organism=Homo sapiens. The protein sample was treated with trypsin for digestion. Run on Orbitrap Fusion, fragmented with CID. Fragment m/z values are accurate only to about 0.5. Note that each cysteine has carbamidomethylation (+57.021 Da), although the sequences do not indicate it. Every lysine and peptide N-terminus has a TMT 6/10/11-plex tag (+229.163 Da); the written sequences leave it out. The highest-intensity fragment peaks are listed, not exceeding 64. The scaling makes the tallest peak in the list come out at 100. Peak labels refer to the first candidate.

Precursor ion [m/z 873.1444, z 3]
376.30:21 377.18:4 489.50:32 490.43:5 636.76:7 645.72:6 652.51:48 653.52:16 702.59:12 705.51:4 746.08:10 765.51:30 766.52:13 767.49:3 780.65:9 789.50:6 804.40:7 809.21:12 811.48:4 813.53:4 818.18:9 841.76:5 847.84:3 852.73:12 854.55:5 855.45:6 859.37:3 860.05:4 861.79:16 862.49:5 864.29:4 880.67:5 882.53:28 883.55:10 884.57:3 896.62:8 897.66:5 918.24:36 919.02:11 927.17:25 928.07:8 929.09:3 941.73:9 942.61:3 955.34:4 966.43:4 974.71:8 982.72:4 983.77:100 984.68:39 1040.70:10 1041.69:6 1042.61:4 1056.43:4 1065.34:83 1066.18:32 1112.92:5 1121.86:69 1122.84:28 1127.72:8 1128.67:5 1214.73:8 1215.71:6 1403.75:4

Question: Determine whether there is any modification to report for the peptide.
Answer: No modifications to list.

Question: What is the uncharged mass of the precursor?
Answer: Multiplying (m/z − 1.00728) by 3 gives a neutral mass of 2616.411 Da.

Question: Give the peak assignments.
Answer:
ion	m/z
y1 +K	376.30
y2 +I	489.50
y3 +Y	652.51
y4 +L	765.51
y5 +M	896.62
y7 +GS	1040.70
y8 +S	1127.72
y9 +S	1214.73
b5	811.48
b6 +A	882.53
b11	1403.75
b11++	702.59
b12++ +S	746.08
b13++ +S	789.50
b14++ +G	818.18
b15++ +S	861.79
b16++ +M	927.17
b18++ +LY	1065.34
b19++ +I	1121.86
b13-H2O++	780.65
b14-H2O++	809.21
b15-H2O++	852.73
b16-H2O++	918.24
a6	854.55
y6 or b17++	983.77
y1 13C	377.18
y3 13C	653.52
y4 13C	766.52
b6 13C	883.55
y5 13C	897.66
y7 13C	1041.69
y8 13C	1128.67
y9 13C	1215.71

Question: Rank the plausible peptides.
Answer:
#1 HCGNIAPPTIISSGSMLYIK (0.99)

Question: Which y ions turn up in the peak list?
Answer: y1, y2, y3, y4, y5, y7, y8 and y9.

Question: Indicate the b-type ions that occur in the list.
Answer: b5, b6, b11, b12, b13, b14, b15, b16, b18 and b19.

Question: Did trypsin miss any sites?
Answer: No site was missed.